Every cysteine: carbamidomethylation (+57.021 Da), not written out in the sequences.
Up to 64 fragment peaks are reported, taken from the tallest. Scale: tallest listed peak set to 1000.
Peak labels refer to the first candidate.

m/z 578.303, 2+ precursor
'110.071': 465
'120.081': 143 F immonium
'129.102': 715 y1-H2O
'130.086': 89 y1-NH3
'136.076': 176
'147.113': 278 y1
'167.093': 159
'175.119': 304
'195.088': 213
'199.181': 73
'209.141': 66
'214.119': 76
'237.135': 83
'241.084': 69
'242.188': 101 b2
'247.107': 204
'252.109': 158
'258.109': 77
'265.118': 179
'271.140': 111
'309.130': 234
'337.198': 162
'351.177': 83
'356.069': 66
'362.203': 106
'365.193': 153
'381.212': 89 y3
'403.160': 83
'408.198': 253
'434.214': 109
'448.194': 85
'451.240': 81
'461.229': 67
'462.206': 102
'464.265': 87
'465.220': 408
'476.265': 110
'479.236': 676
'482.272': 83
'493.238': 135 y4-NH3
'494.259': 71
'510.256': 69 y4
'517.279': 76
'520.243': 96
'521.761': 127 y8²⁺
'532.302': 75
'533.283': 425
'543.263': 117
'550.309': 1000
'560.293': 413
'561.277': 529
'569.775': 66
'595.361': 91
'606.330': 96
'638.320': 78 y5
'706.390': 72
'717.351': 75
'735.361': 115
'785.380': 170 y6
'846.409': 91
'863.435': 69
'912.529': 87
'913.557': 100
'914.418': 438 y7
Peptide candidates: {"LKEFQESFK": 0.90}
Chemical formula: C54H82N12O16
Backbone bonds with an ion: 7 of 8
From protein: Microtubule actin crosslinking factor 1 (MACF1, A0AAA9T0L5)
Protein positions: 5014-5022
Order not shown by the fragments: S7-F8

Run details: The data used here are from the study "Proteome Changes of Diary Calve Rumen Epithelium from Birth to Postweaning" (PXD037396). The specimen is from Bos taurus. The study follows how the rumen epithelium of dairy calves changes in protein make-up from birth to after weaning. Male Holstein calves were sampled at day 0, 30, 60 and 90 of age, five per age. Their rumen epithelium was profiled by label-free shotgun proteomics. Sample conditions: strain: Holstein; material: rumen epithelium. The protease used was trypsin. Spectra were recorded on Q Exactive HF using HCD fragmentation.